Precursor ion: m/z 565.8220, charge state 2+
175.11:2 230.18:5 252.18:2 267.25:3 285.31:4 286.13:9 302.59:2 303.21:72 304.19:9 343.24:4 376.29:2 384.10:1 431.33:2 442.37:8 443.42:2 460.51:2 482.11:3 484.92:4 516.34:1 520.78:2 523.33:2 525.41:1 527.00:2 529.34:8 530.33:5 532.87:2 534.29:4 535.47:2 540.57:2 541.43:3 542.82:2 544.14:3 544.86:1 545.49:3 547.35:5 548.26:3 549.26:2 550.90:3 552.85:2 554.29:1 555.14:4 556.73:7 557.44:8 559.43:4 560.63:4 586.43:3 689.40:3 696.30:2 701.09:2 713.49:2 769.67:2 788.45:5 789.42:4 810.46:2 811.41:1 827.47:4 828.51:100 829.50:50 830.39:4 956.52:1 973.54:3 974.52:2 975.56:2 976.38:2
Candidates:
  [TMT6plex]-LVSPSDQR (0.98)
Formula: C45[13C]4H84N13[15N]O16
Monoisotopic mass: 1129.6294 Da
Error: +0.0 ppm
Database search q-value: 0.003
Protein: Tyrosine-protein phosphatase non-receptor type 14 (PTPN14, Q15678)
Species: Homo sapiens
Neutral mass: 1129.629 Da
Order not shown by the fragments: P4-S5
Annotated peaks:
175.11 2 y1
230.18 5 none
252.18 2 none
267.25 3 none
285.31 4 none
286.13 9 y2-NH3
302.59 2 none
303.21 72 y2
304.19 9 none
343.24 4 b1
376.29 2 none
384.10 1 none
431.33 2 none
442.37 8 b2
443.42 2 b2 M+1
460.51 2 none
482.11 3 none
484.92 4 none
516.34 1 none
520.78 2 none
523.33 2 none
525.41 1 none
527.00 2 none
529.34 8 b3
530.33 5 none
532.87 2 none
534.29 4 none
535.47 2 none
540.57 2 none
541.43 3 none
542.82 2 none
544.14 3 none
544.86 1 none
545.49 3 none
547.35 5 none
548.26 3 none
549.26 2 none
550.90 3 none
552.85 2 none
554.29 1 none
555.14 4 none
556.73 7 none
557.44 8 none
559.43 4 none
560.63 4 none
586.43 3 none
689.40 3 y6
696.30 2 none
701.09 2 none
713.49 2 b5
769.67 2 none
788.45 5 y7
789.42 4 none
810.46 2 none
811.41 1 none
827.47 4 none
828.51 100 b6
829.50 50 b6 M+1
830.39 4 none
956.52 1 none
973.54 3 none
974.52 2 none
975.56 2 none
976.38 2 none

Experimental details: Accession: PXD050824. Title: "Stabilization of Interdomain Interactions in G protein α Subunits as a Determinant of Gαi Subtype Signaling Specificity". The biological material was derived from Homo sapiens. Enzymatic digestion was performed using trypsin. Spectra were acquired by CID fragmentation; the instrument was Orbitrap Fusion. Fragment tolerance: 0.5 m/z.